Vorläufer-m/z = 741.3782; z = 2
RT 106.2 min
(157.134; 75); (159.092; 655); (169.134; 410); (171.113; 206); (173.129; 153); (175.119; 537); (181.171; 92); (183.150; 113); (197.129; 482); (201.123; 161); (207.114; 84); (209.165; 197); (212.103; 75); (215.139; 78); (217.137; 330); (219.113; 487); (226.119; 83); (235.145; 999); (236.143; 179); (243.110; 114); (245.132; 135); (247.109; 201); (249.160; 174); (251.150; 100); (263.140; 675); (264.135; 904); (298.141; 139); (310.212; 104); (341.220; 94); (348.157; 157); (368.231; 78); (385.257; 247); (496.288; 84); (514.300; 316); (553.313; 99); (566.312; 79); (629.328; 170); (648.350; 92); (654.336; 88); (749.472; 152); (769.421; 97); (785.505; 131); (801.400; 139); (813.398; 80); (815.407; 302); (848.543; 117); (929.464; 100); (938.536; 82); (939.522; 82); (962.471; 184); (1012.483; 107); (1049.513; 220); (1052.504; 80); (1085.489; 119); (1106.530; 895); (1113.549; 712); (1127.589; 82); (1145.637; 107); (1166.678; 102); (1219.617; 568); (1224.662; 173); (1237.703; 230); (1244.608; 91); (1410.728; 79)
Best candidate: VYIGSFWDEPLR
Conf.: 99%
Modified residues: none; Elemental formula: C71H100N16O19; Monoisotopic mass: 1480.7351 Da; Precursor mass error: +4.6 ppm; Matched intensity: 43%; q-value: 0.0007; Neutral mass: 1480.742 Da
Peak annotations:
- 175.119: y1
- 385.257: y3
- 514.300: y4
- 629.328: y5
- 815.407: y6
- 962.471: y7
- 1049.513: y8
- 1106.530: y9
- 1219.617: y10
- 263.140: b2
- 368.231: y3-NH3
- 496.288: y4-H2O
- 245.132: b2-H2O
- 235.145: a2
- 171.113: int. IG
- 159.092: imm W

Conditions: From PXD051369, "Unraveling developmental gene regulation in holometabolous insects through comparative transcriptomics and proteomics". This sample is of Bombyx mori origin. Recorded for this sample: material: whole animal; time: egg, freshly laid (white); stage: egg. Peptides were generated by digestion with trypsin. Setup: Orbitrap Exploris 480, HCD.